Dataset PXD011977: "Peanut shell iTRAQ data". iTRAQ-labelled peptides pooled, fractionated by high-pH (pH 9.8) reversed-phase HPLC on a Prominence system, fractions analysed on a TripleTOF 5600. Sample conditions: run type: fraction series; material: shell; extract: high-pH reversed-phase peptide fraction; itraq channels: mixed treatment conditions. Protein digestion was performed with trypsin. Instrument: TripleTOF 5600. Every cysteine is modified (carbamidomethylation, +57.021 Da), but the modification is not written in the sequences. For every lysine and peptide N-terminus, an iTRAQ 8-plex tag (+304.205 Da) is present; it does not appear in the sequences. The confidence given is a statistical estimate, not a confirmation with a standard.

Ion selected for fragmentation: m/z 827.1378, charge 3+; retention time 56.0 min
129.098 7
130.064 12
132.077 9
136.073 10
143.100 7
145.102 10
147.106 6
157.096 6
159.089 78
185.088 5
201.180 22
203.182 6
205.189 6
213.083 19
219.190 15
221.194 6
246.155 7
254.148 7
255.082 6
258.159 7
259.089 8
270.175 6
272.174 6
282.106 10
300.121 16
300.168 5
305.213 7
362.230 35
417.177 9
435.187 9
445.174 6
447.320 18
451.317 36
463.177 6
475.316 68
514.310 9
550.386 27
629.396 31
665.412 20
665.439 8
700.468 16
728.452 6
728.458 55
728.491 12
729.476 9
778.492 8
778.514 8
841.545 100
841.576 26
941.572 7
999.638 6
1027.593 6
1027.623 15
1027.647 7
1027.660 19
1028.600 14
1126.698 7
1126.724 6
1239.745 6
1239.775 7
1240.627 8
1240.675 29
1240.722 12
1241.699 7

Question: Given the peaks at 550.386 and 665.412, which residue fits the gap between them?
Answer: The observed gap, 115.026, agrees with the residue mass of aspartate (D), 115.027.

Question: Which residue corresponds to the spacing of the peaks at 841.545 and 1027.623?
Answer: The gap comes to 186.078. The residue that fits is tryptophan (W), residue mass 186.079.

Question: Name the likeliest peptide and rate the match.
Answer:
1. GLPGVLWVLPDSYIDVK (prob. 0.99)

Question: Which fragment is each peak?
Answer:
  841.55 b6+
  159.09 immonium W
  475.32 b2+
  728.46 b5+
  451.32 y1+
  362.23 b1+
  629.40 b4+
  1240.68 y8+
  550.39 y2+
  665.41 y3+
  447.32 a2+
  300.12 internal-PDS
  700.47 a5+
  1027.62 b7+
  1028.60 y6+
  136.07 immonium Y
  282.11 internal-PDS-H2O
  778.49 y4+
  1126.70 b8+
  1239.78 b9+
  254.15 internal-PGV
  305.21 tag ion
  941.57 y5+
  157.10 internal-GV
  272.17 internal-LW-CO
  300.17 internal-LW